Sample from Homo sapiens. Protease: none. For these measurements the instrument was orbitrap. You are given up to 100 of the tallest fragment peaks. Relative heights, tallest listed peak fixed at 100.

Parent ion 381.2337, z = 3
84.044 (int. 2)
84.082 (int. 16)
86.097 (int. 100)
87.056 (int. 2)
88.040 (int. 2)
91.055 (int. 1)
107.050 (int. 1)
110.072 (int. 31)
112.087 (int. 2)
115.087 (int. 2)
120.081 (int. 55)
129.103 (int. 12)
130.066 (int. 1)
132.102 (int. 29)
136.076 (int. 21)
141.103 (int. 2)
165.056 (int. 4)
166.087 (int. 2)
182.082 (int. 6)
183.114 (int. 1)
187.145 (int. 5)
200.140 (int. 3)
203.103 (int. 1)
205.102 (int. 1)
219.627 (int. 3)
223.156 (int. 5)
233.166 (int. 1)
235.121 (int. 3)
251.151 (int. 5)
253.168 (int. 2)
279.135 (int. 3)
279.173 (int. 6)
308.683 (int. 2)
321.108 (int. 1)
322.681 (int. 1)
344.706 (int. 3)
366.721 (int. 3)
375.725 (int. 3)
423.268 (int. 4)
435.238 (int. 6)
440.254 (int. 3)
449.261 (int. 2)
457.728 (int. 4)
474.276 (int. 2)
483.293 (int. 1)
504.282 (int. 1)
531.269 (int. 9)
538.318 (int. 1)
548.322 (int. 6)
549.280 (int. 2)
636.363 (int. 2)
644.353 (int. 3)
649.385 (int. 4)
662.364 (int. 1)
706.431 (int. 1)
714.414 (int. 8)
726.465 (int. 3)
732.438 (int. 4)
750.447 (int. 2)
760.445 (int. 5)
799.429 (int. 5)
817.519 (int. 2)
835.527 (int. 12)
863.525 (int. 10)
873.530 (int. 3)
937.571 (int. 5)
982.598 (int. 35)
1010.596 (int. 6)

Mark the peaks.
132.102 y1
279.173 y2
251.151 b2
649.385 b5
750.447 b6
375.725 b6++
863.525 b7
1010.596 b8
873.530 y7-H2O
732.438 b6-H2O
366.721 b6-H2O++
423.268 b7-H2O++
223.156 a2
835.527 a7
982.598 a8
84.082 K-NH3 immonium
86.097 L/I immonium
87.056 N immonium
110.072 H immonium
112.087 R-NH3 immonium
120.081 F immonium

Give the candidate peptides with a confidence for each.
HLRNKTIFL
Certainty: 0.98